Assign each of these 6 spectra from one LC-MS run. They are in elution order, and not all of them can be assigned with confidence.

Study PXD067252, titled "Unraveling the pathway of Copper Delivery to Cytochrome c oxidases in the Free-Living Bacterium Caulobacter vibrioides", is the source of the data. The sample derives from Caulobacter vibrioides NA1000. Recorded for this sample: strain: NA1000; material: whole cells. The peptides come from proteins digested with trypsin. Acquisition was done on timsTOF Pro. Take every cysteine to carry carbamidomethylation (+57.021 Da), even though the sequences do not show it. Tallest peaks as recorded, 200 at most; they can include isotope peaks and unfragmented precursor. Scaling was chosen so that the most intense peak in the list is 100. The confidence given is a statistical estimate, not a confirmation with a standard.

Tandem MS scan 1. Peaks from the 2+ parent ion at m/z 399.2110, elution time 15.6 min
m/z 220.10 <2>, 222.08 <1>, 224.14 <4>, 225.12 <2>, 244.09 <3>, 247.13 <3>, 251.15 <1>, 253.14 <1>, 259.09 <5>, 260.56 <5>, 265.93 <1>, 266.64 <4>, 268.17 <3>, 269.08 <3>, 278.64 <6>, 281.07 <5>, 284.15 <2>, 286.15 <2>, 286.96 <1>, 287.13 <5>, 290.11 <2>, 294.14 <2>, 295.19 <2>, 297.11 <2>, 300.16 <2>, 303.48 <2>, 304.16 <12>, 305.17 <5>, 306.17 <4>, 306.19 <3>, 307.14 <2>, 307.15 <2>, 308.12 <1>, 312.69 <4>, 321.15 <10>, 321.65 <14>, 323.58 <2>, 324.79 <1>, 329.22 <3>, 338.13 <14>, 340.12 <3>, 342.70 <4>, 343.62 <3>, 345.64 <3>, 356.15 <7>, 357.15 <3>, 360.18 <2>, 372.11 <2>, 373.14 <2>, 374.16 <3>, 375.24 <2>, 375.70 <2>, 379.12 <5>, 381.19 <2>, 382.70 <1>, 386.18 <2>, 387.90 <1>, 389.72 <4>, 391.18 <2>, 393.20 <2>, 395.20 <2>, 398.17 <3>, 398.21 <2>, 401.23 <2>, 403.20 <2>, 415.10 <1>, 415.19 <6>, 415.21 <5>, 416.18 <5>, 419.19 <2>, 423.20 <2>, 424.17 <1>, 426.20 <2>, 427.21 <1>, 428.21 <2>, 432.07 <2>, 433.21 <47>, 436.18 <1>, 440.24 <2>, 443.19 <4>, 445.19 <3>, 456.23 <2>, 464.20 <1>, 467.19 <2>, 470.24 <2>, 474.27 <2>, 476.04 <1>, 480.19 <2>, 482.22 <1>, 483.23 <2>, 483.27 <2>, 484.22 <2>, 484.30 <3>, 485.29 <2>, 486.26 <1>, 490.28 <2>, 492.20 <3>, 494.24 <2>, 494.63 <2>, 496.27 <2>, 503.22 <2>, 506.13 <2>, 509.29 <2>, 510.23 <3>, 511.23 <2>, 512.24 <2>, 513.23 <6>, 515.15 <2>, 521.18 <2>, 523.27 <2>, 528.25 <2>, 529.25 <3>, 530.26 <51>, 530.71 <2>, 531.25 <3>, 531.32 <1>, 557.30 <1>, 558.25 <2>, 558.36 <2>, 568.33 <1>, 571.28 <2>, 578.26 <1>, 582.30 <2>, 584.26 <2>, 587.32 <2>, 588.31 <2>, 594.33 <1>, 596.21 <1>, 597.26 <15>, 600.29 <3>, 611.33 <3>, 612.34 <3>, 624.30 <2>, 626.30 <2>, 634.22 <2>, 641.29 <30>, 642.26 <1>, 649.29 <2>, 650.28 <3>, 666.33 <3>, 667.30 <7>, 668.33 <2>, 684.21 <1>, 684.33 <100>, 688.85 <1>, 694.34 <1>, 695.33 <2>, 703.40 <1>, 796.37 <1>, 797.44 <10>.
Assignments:
y2+ +ER 304.16
y3+ +E 433.21
y4+ +P 530.26
y5++ +T(-18.01) 307.15
y6+ +A 684.33
b3+ +IAT(-18.01) 268.17
y3-H2O+ 415.19
y3-NH3+ 416.18
y4-NH3+ 513.23
y6-NH3+ 667.30
int(EE) 259.09
int(PEE) 356.15
y2+ 13C 305.17
Peptide: IAT(-18.01)PEER
Certainty: 0.90

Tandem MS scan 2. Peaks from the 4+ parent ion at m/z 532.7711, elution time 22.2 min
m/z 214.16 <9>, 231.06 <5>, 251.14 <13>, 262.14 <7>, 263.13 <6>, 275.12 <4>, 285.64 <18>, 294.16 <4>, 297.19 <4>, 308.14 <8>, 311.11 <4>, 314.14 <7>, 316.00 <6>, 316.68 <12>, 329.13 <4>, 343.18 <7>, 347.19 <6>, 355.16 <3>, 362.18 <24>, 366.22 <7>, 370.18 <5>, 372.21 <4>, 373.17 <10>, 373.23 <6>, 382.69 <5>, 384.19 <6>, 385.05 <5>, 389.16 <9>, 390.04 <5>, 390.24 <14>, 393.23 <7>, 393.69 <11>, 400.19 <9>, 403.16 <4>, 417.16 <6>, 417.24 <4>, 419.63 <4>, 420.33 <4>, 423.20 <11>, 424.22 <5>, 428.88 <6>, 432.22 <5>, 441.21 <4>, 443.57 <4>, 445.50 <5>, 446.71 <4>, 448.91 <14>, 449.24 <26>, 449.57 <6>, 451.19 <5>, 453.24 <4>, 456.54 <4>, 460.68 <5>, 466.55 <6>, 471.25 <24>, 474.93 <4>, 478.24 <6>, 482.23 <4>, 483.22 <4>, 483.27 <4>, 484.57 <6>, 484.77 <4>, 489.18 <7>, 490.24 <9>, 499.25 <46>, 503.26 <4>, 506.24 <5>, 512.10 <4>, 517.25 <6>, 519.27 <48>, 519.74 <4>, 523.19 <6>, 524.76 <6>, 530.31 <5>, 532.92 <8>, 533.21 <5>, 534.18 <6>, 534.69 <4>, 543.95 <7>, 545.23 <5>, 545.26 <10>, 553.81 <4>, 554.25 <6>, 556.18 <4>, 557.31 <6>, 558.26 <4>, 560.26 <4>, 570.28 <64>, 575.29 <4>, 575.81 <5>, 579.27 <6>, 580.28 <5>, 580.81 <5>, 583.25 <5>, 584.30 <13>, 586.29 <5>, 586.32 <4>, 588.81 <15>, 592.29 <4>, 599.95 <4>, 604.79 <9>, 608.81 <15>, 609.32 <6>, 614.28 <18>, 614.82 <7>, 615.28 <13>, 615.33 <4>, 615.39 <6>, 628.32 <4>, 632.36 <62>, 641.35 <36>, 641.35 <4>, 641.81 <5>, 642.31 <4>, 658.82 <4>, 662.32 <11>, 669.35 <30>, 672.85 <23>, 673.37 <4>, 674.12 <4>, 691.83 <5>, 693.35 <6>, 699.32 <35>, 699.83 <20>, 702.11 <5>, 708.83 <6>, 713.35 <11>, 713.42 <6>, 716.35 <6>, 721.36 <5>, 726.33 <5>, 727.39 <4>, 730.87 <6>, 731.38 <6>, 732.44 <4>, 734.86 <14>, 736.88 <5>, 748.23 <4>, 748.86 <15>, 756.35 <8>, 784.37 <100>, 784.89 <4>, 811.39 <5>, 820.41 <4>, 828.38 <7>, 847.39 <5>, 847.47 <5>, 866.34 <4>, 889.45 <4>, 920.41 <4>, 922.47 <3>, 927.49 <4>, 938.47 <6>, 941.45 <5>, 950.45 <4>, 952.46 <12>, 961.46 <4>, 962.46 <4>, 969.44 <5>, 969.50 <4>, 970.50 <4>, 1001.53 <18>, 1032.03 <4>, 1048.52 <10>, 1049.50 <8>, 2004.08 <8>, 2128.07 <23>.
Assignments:
y2+ +DK 262.14
y3+ +K 390.24
y4+ +E 519.27
y5+ +L 632.36
y5++ 316.68
y6++ +V 366.22
y9+ +SDD 1048.52
y9++ 524.76
y10++ +K 588.81
y12++ +PA 672.85
y12+++ 448.91
y15+++ +AVD 543.95
b3+ +(-18.01)-EIH 362.18
b4+ +H 499.25
b5+ +A 570.28
b5++ 285.64
b6+ +V 669.35
b7+ +D 784.37
b8++ +P 441.21
b9+ +A 952.46
b11++ +KS 584.30
b12++ +D 641.81
b13++ +D 699.32
b13+++ 466.55
b14++ +V 748.86
b16+++ +LE 580.28
y4-H2O++ 251.14
y5-NH3+ 615.33
y6-H2O+ 713.42
y13-H2O++ 721.36
b8-H2O++ 432.22
b11-H2O++ 575.29
a4+ 471.25
a6+ 641.35
precursor+ 2128.07
int(HH) 275.12
int(EKD) 373.17
int(SDDV) 417.16
int(HAVD) 423.20
int(PAKSDD) 614.28
int(PAKSDD) 13C 615.28
b12++ 13C 642.31
b13++ 13C 699.83
Peptide: (-18.01)-EIHHAVDPAKSDDVLEKDK
Certainty: 0.70
Not ruled out: something else - 0.30

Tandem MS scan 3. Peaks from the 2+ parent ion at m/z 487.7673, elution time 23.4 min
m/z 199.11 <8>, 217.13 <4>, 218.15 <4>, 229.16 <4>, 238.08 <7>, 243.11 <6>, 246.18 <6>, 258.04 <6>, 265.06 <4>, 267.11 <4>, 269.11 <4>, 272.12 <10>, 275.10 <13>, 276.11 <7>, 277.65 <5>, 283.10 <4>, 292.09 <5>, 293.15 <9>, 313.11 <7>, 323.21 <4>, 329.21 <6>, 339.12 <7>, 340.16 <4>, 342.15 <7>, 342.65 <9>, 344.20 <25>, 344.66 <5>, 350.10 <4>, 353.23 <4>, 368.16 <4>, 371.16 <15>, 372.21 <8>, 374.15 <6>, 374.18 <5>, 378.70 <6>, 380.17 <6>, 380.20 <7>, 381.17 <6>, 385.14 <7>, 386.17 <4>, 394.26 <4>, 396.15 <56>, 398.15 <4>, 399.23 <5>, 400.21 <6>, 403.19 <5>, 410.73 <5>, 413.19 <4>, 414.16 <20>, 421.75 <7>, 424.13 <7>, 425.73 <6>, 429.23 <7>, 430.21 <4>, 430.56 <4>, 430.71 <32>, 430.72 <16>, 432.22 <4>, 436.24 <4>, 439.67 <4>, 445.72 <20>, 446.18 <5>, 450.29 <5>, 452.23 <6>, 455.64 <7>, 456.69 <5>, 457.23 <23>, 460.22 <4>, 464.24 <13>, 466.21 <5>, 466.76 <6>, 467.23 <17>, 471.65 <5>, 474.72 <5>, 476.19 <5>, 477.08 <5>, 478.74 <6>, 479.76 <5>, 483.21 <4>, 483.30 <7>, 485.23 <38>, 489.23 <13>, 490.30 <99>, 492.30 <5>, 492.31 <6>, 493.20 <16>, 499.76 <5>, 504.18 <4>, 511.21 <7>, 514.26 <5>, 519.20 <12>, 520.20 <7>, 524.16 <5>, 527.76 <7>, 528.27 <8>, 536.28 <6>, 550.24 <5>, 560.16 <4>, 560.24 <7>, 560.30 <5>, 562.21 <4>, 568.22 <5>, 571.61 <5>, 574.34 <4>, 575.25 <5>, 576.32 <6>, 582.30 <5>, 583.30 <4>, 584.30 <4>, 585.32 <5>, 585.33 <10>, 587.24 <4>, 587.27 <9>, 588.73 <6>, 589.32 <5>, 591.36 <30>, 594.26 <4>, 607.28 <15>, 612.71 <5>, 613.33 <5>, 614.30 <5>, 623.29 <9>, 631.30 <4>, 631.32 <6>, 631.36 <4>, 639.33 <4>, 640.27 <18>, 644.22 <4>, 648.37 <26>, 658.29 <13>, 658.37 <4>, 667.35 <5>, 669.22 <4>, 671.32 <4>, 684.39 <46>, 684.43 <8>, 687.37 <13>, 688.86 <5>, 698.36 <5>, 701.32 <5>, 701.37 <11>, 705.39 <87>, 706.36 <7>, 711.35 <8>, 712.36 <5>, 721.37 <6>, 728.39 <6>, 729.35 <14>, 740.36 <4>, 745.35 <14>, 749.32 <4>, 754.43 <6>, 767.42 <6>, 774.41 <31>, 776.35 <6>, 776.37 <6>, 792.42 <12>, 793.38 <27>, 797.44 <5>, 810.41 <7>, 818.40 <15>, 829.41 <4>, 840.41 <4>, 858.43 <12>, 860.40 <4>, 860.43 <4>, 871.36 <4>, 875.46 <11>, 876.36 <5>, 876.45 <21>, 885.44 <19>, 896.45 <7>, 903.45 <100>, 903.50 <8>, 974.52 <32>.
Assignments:
y2+ +VK 246.18
y4+ +PF 490.30
y5+ +T 591.36
y6+ +G 648.37
y7+ +G 705.39
y8+ +S 792.42
y9+ +T(-18.01) 875.46
b6+ 485.23
b8+ +PF 729.35
y2-NH3+ 229.16
y7-H2O+ 687.37
y7-H2O++ 344.20
y8-H2O+ 774.41
y9-NH3+ 858.43
y9-H2O++ 429.23
b6-H2O+ 467.23
b8-H2O+ 711.35
b9-H2O+ 810.41
precursor+ 974.52
Peptide: VT(-18.01)SGGTPFVK
Certainty: 0.75
Not ruled out: VTS(-18.01)GGTPFVK - 0.15
Localization is not certain.

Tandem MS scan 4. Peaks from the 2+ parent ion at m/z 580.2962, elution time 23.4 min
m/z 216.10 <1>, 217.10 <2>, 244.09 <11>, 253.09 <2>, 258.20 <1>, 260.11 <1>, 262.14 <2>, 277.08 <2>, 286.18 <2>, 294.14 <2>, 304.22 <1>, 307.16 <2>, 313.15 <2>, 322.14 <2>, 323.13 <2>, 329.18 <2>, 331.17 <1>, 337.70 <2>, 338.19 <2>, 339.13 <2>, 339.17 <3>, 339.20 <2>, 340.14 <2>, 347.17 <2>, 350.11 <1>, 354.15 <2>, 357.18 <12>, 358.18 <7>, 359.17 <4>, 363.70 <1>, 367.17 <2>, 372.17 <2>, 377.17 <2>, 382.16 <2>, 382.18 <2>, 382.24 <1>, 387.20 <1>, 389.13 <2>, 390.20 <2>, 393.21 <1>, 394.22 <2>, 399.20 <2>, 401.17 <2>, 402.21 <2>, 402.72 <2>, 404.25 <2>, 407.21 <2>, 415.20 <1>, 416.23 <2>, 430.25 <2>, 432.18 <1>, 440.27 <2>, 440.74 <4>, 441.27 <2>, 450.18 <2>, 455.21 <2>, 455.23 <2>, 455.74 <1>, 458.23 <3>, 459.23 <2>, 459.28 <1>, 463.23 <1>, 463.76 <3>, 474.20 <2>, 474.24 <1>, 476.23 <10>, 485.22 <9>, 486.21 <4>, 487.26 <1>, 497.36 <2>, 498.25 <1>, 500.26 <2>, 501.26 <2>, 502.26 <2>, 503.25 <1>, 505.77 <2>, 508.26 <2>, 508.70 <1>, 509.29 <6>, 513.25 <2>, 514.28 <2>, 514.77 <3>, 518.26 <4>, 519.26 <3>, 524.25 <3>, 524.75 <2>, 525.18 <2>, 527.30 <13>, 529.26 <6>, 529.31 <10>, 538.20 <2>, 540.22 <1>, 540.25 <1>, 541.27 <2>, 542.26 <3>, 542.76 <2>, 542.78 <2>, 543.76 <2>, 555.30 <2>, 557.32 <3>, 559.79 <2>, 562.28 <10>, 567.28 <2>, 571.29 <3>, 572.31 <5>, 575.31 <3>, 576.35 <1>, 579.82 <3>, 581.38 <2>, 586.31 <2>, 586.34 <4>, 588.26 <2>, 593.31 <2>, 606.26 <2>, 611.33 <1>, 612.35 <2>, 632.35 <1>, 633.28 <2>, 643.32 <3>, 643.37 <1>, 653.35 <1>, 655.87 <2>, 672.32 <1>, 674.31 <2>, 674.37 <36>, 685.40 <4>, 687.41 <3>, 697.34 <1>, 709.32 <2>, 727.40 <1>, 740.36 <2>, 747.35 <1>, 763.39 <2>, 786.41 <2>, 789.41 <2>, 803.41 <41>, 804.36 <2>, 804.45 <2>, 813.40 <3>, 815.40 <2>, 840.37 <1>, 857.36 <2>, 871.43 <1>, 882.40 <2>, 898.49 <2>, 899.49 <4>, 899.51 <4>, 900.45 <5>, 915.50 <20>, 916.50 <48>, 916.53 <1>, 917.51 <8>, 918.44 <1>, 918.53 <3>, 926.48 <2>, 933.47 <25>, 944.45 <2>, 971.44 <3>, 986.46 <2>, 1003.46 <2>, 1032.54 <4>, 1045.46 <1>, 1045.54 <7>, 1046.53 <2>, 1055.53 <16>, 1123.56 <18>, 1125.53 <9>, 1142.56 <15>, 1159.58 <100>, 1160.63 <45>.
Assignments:
y3+ +HKR 440.27
y4+ +S 527.30
y5+ +F 674.37
y5++ 337.70
y6+ +E 803.41
y6++ 402.21
y7+ +L 916.50
y8+ +E 1045.54
b2+ +NE 244.09
b3+ +L 357.18
b5+ +EF 633.28
y2-NH3+ 286.18
y4-H2O+ 509.29
y6-H2O++ 393.21
y7-H2O+ 898.49
y8-H2O++ 514.28
y8-NH3++ 514.77
b3-H2O+ 339.17
b3-NH3+ 340.14
a2+ 216.10
a3+ 329.18
precursor-H2O++ 571.29
precursor+ 1159.58
int(LEF) 390.20
int(FSHK) 500.26
y8+ 13C 1046.53
Peptide: NELEFSHKR
Certainty: 0.99

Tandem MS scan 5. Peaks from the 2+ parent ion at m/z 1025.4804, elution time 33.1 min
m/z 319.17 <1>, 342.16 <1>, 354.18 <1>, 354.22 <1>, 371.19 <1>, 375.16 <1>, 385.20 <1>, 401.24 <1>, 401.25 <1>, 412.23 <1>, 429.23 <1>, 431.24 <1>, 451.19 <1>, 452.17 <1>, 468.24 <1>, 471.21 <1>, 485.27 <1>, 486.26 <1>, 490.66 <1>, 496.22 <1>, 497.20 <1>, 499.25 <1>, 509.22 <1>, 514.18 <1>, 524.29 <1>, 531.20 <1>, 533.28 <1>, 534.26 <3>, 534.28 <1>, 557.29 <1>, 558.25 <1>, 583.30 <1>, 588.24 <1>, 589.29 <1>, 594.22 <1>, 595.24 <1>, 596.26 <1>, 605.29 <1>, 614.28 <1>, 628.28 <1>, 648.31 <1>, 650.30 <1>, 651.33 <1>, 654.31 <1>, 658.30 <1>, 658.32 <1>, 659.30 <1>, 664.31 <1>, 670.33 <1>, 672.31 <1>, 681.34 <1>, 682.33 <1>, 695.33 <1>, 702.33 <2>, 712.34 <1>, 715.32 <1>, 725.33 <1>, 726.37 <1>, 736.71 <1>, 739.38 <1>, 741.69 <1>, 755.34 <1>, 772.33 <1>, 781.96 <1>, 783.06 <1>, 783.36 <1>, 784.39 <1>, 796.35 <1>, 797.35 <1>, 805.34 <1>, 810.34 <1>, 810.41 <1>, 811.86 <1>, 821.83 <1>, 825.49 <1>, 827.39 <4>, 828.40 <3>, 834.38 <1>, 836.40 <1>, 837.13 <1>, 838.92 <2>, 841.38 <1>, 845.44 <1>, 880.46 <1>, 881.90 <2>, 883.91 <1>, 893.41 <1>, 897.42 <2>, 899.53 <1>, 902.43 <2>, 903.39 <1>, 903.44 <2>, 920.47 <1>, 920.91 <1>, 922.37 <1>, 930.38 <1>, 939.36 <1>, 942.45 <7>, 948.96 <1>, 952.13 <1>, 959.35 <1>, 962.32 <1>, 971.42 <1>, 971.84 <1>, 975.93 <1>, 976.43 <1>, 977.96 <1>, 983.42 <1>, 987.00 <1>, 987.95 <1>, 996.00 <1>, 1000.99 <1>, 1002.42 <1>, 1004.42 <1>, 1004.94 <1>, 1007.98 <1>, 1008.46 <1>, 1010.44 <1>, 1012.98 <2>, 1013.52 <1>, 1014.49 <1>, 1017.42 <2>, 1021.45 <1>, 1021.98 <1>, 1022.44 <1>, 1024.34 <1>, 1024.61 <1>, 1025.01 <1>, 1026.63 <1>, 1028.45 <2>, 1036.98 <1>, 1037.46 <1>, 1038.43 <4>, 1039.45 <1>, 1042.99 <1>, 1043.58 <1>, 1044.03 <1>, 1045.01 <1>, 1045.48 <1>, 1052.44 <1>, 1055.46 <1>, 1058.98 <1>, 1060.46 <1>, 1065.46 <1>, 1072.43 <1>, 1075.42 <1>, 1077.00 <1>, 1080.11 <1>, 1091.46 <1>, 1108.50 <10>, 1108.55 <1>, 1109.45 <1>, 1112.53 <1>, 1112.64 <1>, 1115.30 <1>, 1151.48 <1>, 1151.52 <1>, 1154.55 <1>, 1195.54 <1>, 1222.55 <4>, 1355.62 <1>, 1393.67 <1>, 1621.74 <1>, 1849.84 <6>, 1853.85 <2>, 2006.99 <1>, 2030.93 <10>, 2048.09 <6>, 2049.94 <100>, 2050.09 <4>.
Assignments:
y3+ +GSR 319.17
y5+ +SQ 534.26
y6+ +F 681.34
y7+ +D 796.35
y8+ +T 897.42
y10+ +PN 1108.50
y11+ +N 1222.55
y16+ 1621.74
y18+ +N(+0.98)I 1849.84
y19++ +T 975.93
b4+ 429.23
b5+ +G 486.26
b7+ +GD 658.30
b8+ +G 715.32
b10+ +LN 942.45
y6-NH3+ 664.31
y10-NH3+ 1091.46
b5-H2O+ 468.24
b9-H2O+ 810.41
precursor+ 2049.94
b7+ 13C 659.30
y7+ 13C 797.35
Peptide: VTN(+0.98)IGGDGLNPNTDFSQGSR
Certainty: 0.50
Not ruled out: VTNIGGDGLN(+0.98)PNTDFSQGSR - 0.10; something else - 0.40
Localization is not certain.

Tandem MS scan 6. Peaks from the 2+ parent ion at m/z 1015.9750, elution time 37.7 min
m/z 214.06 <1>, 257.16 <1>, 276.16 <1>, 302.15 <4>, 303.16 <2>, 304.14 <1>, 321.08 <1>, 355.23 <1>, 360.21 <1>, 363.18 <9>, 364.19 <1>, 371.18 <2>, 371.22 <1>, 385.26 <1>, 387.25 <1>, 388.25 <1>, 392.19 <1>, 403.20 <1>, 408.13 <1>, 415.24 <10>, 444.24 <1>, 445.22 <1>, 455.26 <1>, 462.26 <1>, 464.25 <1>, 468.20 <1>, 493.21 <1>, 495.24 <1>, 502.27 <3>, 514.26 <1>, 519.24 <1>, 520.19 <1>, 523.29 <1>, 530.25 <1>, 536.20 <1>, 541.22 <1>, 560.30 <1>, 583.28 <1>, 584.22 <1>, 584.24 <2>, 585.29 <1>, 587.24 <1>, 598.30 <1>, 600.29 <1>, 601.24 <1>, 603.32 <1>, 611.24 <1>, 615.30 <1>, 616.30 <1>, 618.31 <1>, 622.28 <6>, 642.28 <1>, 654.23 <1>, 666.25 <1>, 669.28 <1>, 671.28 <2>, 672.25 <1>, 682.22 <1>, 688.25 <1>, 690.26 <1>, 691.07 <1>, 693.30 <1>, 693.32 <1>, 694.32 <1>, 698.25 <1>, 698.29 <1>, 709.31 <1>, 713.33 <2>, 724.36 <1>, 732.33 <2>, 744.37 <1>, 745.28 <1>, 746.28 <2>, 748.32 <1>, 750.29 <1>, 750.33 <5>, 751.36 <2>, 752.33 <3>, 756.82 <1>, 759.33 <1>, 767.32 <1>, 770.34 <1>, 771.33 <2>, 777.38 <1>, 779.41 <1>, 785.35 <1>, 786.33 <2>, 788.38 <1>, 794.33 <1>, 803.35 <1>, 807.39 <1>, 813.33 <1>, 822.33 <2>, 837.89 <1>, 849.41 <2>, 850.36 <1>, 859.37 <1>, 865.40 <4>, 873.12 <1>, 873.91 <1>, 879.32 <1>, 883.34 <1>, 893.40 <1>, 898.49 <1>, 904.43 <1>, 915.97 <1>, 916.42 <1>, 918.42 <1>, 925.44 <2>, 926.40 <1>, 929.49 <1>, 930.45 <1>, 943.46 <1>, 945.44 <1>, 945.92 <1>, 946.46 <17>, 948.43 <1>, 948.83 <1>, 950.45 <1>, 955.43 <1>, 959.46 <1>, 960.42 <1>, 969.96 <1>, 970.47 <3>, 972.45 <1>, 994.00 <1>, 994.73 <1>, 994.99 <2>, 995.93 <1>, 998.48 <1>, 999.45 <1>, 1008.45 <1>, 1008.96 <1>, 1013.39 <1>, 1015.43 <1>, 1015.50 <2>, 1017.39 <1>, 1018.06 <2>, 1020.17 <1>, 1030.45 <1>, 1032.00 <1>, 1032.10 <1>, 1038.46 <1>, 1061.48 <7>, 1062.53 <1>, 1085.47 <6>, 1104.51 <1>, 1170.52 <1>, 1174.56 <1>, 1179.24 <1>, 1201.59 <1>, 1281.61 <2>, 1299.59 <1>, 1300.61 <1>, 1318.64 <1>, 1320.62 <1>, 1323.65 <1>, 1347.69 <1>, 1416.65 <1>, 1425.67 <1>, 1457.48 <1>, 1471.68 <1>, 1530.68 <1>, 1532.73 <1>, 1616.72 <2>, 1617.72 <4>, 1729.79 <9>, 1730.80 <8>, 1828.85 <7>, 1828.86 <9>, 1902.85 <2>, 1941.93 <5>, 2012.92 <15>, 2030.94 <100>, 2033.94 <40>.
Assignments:
y3+ +GMR 363.18
y4+ +V 462.26
y5+ +C 622.28
y6+ +A 693.32
y7+ +G 750.33
y8+ +V 849.41
y9+ +P 946.46
y10+ +D 1061.48
y11+ +I 1174.56
y13+ +GS 1318.64
y16+ +SND(-18.01) 1616.72
y17+ +I 1729.79
y17++ 865.40
y18+ +V 1828.86
y19++ +A 950.45
b3+ +MAV 302.15
b4+ +I 415.24
b5+ +S 502.27
b6+ +N 616.30
b7+ +D(-18.01) 713.33
b8+ +G 770.34
b10+ +SI 970.47
b11+ +D 1085.47
b13+ +PV 1281.61
y4-H2O+ 444.24
y4-NH3+ 445.22
y15-NH3++ 756.82
b6-H2O+ 598.30
b8-H2O+ 752.33
b14-H2O+ 1320.62
precursor+ 2030.94
y16+ 13C 1617.72
y17+ 13C 1730.80
Peptide: MAVISND(-18.01)GSIDPVGACVGMR
Certainty: 0.50
Not ruled out: MAVISNDGS(-18.01)IDPVGACVGMR - 0.30; MAVIS(-18.01)NDGSIDPVGACVGMR - 0.05
Localization is not certain.